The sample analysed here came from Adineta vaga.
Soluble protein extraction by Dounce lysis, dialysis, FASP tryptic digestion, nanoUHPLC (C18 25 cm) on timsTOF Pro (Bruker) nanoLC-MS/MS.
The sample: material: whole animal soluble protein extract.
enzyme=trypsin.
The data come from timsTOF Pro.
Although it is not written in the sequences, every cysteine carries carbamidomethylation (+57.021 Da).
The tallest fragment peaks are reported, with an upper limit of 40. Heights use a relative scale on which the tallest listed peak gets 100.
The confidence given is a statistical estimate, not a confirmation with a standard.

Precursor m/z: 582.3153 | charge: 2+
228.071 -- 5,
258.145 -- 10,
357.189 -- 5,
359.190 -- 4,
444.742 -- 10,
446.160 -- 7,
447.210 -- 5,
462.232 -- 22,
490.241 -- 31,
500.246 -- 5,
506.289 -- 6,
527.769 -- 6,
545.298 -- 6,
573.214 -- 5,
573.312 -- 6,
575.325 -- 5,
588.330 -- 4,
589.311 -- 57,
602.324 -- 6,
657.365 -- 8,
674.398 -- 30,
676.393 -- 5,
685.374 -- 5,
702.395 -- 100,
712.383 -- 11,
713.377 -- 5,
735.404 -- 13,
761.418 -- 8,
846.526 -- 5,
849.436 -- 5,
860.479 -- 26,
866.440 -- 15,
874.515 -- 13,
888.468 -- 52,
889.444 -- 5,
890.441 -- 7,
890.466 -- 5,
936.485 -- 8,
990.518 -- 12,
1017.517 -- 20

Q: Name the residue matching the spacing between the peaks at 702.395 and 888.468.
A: The distance between the peaks is 186.073, which fits the residue mass of tryptophan (W), 186.079.

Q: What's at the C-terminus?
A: Lysine, symbol K.

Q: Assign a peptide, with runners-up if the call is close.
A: ARFDVIWEK
Confidence: firm, 99%
Not ruled out: n/a

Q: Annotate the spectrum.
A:
- 258.145: y2-H2O
- 444.742: b7^2
- 462.232: y3
- 490.241: b4
- 573.312: parent-H2O^2
- 575.325: y4
- 589.311: b5
- 657.365: y5-NH3
- 674.398: y5
- 685.374: b6-NH3
- 702.395: b6
- 860.479: a7
- 888.468: b7
- 936.485: y7
- 1017.517: b8

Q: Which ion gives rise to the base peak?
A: m/z 702.395 is assigned as b6, that is, the first 6 residues (ARFDVI), charge 1+.

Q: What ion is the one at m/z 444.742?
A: What appears at m/z 444.742 is b7^2, namely the first 7 residues (ARFDVIW), charge 2+.